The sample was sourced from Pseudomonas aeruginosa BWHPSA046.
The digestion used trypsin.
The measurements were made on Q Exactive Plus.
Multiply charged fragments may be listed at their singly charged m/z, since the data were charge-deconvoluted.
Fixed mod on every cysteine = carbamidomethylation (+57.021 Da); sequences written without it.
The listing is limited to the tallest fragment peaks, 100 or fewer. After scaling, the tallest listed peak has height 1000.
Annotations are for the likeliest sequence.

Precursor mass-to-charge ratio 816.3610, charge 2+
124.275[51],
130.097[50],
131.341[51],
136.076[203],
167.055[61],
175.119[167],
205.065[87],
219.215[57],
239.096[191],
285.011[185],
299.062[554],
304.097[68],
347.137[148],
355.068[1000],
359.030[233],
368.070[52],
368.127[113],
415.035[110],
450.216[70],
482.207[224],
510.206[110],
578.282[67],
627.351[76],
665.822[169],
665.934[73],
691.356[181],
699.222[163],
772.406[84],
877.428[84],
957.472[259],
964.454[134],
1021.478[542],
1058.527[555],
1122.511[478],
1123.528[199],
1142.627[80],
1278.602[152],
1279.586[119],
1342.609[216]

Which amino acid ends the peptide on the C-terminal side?
R, that is, arginine.

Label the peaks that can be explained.
m/z 136.076: imm Y
m/z 175.119: y_1
m/z 347.137: b_4
m/z 368.127: internal M[+15.9949]GY
m/z 450.216: y_3
m/z 482.207: a_5
m/z 510.206: b_5
m/z 578.282: y_4
m/z 691.356: y_5
m/z 877.428: y_7
m/z 957.472: y_9-CH4SO
m/z 964.454: y_8
m/z 1021.478: y_9
m/z 1058.527: y_10-CH4SO
m/z 1122.511: y_10
m/z 1278.602: y_12-CH4SO
m/z 1342.609: y_12

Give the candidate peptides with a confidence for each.
AAM[+15.9949]GYTGSADIQQM[+15.9949]R
Assignment confidence: 0.99
Alternatives: none in contention

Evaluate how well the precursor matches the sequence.
Error -0.3 ppm vs. calculated m/z 816.3612.

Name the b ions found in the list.
b4 and b5.